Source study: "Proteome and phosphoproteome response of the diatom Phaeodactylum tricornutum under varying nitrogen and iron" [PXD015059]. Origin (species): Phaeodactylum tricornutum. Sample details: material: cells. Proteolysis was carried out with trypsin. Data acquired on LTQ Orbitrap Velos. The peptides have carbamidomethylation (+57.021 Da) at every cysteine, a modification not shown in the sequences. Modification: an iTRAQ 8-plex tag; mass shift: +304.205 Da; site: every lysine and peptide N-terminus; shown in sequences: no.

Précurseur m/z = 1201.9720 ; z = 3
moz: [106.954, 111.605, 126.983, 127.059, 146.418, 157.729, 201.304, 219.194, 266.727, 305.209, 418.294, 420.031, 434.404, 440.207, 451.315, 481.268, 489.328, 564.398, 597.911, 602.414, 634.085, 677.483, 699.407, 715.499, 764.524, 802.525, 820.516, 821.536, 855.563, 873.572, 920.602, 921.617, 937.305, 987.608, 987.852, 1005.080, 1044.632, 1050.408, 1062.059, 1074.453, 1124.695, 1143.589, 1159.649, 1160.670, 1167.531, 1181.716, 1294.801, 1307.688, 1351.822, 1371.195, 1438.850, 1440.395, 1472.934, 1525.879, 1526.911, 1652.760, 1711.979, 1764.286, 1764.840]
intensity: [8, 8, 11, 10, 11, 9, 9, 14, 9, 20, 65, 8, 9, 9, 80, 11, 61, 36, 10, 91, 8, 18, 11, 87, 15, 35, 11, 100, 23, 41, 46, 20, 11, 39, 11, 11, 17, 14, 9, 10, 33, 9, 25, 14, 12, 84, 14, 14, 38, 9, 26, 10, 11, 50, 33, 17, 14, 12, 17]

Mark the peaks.
451.315 y1 +K; 564.398 y2 +L; 677.483 y3 +L; 764.524 y4 +S; 821.536 y5 +G; 920.602 y6 +V; 1124.695 y8 +GF; 1181.716 y9 +G; 1294.801 y10 +I; 1351.822 y11 +G; 1438.850 y12 +S; 1525.879 y13 +S; 1711.979 y15 +SV; 418.294 b1 +L; 489.328 b2 +A; 602.414 b3 +I; 715.499 b4 +L; 802.525 b5 +S; 873.572 b6 +A; 987.608 b7 +N; 1044.632 b8 +G; 1159.649 b9 +D; 1764.840 b14; 855.563 b6-H2O; 305.209 cleaved tag

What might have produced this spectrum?
1. LAILSANGDM[+15.9949]DDDLQSVSSGIGGFVGSLLK: 99%

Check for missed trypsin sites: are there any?
No missed cleavages.

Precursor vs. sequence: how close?
The m/z should be 1201.9727 in theory, so the error is -0.6 ppm.

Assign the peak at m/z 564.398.
Peak m/z 564.398 -> y2: the last 2 residues (LK), charge 1+.